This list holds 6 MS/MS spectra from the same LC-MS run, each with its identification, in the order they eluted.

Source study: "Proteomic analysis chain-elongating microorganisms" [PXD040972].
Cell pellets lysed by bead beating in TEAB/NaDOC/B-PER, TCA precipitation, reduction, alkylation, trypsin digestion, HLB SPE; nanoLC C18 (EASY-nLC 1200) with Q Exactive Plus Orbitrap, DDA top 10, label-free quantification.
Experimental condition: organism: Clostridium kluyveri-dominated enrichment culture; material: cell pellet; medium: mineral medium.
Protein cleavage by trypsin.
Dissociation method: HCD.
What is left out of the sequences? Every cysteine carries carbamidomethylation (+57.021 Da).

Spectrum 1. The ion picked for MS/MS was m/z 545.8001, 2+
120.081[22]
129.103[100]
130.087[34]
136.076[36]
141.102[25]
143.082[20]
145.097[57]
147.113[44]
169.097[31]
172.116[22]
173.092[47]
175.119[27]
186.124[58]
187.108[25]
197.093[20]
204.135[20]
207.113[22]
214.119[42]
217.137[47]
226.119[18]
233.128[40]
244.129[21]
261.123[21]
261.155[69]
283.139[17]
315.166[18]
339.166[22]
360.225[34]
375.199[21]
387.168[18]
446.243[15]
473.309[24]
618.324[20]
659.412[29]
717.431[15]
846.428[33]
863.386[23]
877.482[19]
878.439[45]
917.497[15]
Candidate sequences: {"VNSMSVIVNK": "99%"}
Formula: C46H83N13O15S
Residues the ladder does not order: V1-N2, S3-M4, S5-V6
Interpreted peaks: 129.10 -> y1-H2O, 130.09 -> y1-NH3, 147.11 -> y1, 186.12 -> a2, 197.09 -> b2-NH3, 214.12 -> b2, 244.13 -> y2-NH3, 261.16 -> y2, 283.14 -> b3-H2O, 360.23 -> y3, 473.31 -> y4, 659.41 -> y6, 877.48 -> y8

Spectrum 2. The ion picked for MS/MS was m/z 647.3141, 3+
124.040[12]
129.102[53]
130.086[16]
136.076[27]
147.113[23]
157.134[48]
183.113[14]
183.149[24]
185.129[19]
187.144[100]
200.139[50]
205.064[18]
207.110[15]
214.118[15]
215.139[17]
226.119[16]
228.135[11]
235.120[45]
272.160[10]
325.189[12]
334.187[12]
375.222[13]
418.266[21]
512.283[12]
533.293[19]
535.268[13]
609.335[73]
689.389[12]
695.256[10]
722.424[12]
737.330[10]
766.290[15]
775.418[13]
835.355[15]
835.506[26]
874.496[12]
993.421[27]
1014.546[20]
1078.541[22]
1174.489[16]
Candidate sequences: {"ALSGPININADHSDTMGAR": "90%"}
Formula: C79H130N26O29S
Residues the ladder does not order: A1-L2, G4-I8, N9-H12, S13-D14, T15-R19
Interpreted peaks: 157.13 -> a2, 185.13 -> b2, 272.16 -> b3, 535.27 -> y5, 737.33 -> y7, 1174.49 -> y11

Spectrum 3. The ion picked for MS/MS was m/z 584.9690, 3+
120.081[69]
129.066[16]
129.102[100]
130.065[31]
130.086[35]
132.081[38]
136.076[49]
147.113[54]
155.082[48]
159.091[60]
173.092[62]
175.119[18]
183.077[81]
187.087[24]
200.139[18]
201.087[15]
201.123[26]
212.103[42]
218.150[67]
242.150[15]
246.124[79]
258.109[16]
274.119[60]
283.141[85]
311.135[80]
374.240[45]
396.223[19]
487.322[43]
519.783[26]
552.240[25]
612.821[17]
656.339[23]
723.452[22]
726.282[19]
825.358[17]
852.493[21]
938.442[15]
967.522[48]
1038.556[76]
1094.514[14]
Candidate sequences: {"EAGAISWADEHVIGVAK": "99%"}
Formula: C78H121N21O25
Residues the ladder does not order: E1-A2, A4-I5, H11-V12, G14-V15
Interpreted peaks: 129.07 -> int(AG), 129.10 -> y1-H2O, 130.09 -> y1-NH3, 147.11 -> y1, 159.09 -> immonium W, 173.09 -> a2, 183.08 -> b2-H2O, 200.14 -> y2-H2O, 201.09 -> b2, 201.12 -> y2-NH3, 218.15 -> y2, 242.15 -> int(GAI), 246.12 -> int(SW-CO), 258.11 -> b3, 274.12 -> int(SW), 311.14 -> b4-H2O, 374.24 -> y4, 487.32 -> y5, 519.78 -> y10 2+, 612.82 -> y11 2+, 656.34 -> y12 2+, 723.45 -> y7, 852.49 -> y8, 967.52 -> y9, 1038.56 -> y10

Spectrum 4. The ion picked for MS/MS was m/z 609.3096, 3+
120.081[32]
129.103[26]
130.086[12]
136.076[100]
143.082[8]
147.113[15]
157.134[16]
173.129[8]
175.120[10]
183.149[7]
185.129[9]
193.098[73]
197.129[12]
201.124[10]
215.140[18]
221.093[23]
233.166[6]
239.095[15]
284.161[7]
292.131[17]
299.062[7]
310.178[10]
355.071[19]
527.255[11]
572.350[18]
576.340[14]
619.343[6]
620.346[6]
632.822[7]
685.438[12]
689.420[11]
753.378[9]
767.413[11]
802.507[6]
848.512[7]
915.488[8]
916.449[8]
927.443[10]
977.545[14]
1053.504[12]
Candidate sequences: {"GYAALSPLHYDLTNYK": "90%"}
Formula: C85H124N20O25
Residues the ladder does not order: G1-Y2, A4-L8, D11-N14
Interpreted peaks: 129.10 -> y1-H2O, 130.09 -> y1-NH3, 136.08 -> immonium Y, 143.08 -> int(AA), 147.11 -> y1, 157.13 -> int(AL-CO), 173.13 -> int(LS-CO), 185.13 -> int(AL), 193.10 -> a2, 197.13 -> int(LT-H2O), 201.12 -> int(LS), 215.14 -> int(LT), 221.09 -> b2, 292.13 -> b3, 310.18 -> y2, 527.26 -> y8 2+, 620.35 -> y5-H2O, 753.38 -> y6, 916.45 -> y7, 1053.50 -> y8

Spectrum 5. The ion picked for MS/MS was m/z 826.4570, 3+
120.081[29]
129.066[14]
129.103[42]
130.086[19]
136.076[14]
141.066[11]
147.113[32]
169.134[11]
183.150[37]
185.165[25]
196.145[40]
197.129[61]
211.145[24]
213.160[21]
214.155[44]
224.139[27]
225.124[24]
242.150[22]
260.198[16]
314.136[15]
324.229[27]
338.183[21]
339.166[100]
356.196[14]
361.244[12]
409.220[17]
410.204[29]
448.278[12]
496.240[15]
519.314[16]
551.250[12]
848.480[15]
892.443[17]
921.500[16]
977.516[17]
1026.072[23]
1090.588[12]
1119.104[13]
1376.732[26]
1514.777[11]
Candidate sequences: {"QLNAPILLTHGQTLETEVASTIK": "99%"}
Formula: C109H185N29O36
Residues the ladder does not order: Q1-L2, P5-H10, G11-T13, T16-V18
Interpreted peaks: 129.10 -> y1-H2O, 130.09 -> y1-NH3, 147.11 -> y1, 183.15 -> int(PI-CO), 211.15 -> int(PI), 214.16 -> a2, 224.14 -> b2-H2O, 225.12 -> b2-NH3, 242.15 -> b2, 260.20 -> y2, 324.23 -> int(PIL), 338.18 -> b3-H2O, 339.17 -> b3-NH3, 356.20 -> b3, 361.24 -> y3, 409.22 -> b4-H2O, 410.20 -> b4-NH3, 448.28 -> y4, 519.31 -> y5, 848.48 -> y8, 921.50 -> b17-H2O 2+, 977.52 -> y9, 1026.07 -> y19 2+, 1090.59 -> y10, 1376.73 -> y13

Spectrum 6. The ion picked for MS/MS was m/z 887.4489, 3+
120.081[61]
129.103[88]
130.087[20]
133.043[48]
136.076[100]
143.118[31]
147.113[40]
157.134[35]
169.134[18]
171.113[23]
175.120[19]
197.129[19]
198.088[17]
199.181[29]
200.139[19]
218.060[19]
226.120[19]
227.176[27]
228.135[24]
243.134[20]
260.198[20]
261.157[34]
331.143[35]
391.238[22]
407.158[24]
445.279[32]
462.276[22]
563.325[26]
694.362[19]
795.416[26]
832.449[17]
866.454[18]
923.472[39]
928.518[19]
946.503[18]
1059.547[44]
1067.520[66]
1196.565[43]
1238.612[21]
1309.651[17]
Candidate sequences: {"AIKEYNLNYELLEGSGATMTAMLK": "99%"}
Formula: C117H190N28O38S2
Residues the ladder does not order: A1-N8, Y9-E10, G14-S15
Interpreted peaks: 129.10 -> y1-H2O, 130.09 -> y1-NH3, 136.08 -> immonium Y, 147.11 -> y1, 157.13 -> a2, 199.18 -> int(LL-CO), 200.14 -> int(NL-CO), 227.18 -> int(LL), 228.14 -> int(NL), 243.13 -> int(EL), 260.20 -> y2, 391.24 -> y3, 407.16 -> int(EYN), 462.28 -> y4, 563.33 -> y5, 694.36 -> y6, 795.42 -> y7, 866.45 -> y8, 923.47 -> y9, 946.50 -> b8, 1067.52 -> y11, 1196.57 -> y12, 1238.61 -> b10, 1309.65 -> y13